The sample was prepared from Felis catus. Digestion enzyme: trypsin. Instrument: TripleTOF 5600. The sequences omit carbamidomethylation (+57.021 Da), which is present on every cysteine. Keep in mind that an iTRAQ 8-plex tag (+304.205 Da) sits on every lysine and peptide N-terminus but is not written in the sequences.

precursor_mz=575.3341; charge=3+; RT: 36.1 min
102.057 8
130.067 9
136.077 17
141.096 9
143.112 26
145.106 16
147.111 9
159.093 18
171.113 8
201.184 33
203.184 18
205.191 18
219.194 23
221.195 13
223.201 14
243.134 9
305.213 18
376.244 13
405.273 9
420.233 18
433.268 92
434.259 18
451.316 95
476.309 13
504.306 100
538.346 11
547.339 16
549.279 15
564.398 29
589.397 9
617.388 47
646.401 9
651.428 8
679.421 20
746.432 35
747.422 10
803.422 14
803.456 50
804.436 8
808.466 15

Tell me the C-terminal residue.
K, that is, lysine.

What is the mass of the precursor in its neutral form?
1722.980 Da. Working: subtract the proton mass 1.00728 from the m/z, then multiply by 3.

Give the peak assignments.
171.113 is internal GL, 243.134 is internal LE, 305.213 is intact tag, 405.273 is a(1), 433.268 is b(1), 451.316 is y(1), 476.309 is a(2), 504.306 is b(2), 564.398 is y(2), 589.397 is a(3), 617.388 is b(3), 679.421 is y(3), 746.432 is b(4), 803.456 is b(5), 808.466 is y(4)

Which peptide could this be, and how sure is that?
QALEGLEDLK
Certainty: 99%